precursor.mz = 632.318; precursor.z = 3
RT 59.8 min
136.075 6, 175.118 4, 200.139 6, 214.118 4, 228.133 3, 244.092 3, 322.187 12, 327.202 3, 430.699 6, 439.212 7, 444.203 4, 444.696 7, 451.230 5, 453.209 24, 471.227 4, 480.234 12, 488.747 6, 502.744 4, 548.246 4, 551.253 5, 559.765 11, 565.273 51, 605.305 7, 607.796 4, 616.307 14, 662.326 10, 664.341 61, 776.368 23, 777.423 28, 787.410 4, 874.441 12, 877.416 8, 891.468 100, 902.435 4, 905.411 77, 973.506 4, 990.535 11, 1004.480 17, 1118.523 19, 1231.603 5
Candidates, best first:
- LRDGYGNEVNLVNEFR	0.99
PTMs: none; Monoisotopic mass: 1893.9333 Da; Share of listed intensity explained: 93%; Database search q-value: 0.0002; Protein: Thioredoxin-like fold domain-containing protein (FGENESH: predicted gene_1.324, A0A0K3C6I0); Residues: 81-96; Organism: Rhodotorula toruloides
Explained peaks:
  136.075 imm. Y
  175.118 y1+
  200.139 internal-NL-CO
  214.118 internal-VN
  228.133 internal-NL
  244.092 internal-NE
  322.187 y2+
  327.202 internal-VNL
  444.203 b8-H2O++
  444.696 b8-NH3++
  451.230 y3+
  453.209 b8++
  502.744 b9++
  548.246 y4-NH3+
  551.253 b10-NH3++
  559.765 b10++
  565.273 y4+
  605.305 b5+
  607.796 b11-NH3++
  616.307 b11++
  662.326 b6+
  664.341 y5+
  776.368 b7+
  777.423 y6+
  874.441 y7-NH3+
  877.416 a8+
  891.468 y7+
  905.411 b8+
  973.506 y8-NH3+
  990.535 y8+
  1004.480 b9+
  1118.523 b10+
  1231.603 b11+

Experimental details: Species in the dataset: Yarrowia lipolytica and Rhodotorula toruloides. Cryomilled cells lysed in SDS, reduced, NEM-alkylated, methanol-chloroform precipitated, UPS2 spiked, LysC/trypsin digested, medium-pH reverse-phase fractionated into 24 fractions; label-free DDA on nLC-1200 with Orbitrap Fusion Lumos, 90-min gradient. Sample conditions: strain: IFO0880; material: cells; method: label-free data-dependent acquisition, Orbitrap Fusion Lumos. Protein digestion was performed with trypsin. Which fragmentation method? HCD.